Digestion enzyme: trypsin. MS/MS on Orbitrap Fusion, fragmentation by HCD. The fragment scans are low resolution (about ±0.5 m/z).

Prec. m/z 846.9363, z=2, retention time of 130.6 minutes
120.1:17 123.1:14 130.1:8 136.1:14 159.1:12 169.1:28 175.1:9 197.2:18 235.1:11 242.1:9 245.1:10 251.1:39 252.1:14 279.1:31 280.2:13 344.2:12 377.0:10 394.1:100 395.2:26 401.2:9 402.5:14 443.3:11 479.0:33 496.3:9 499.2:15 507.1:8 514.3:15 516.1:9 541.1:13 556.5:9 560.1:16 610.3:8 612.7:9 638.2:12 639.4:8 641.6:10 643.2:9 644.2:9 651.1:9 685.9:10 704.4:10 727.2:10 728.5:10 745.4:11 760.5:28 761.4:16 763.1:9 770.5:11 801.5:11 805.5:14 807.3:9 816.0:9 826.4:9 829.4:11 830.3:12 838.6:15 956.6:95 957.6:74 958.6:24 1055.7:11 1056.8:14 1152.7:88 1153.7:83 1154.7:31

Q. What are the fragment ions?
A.
mz,ion
120.1,imm. F
136.1,imm. Y
175.1,y_1
251.1,a_2
279.1,b_2
394.1,b_3
395.2,b_3 isotope
401.2,y_3
479.0,y_8++
514.3,y_4
541.1,b_4
610.3,a_5
638.2,b_5
760.5,y_6
761.4,y_6 isotope
956.6,y_8
957.6,y_8 isotope
1055.7,y_9
1152.7,y_10

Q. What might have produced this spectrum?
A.
1. DYDFPVPVFVLPER, 0.99

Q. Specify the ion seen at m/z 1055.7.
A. That peak, m/z 1055.7, is y_9: the last 9 residues (VPVFVLPER), charge 1+.

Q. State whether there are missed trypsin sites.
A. No site was missed.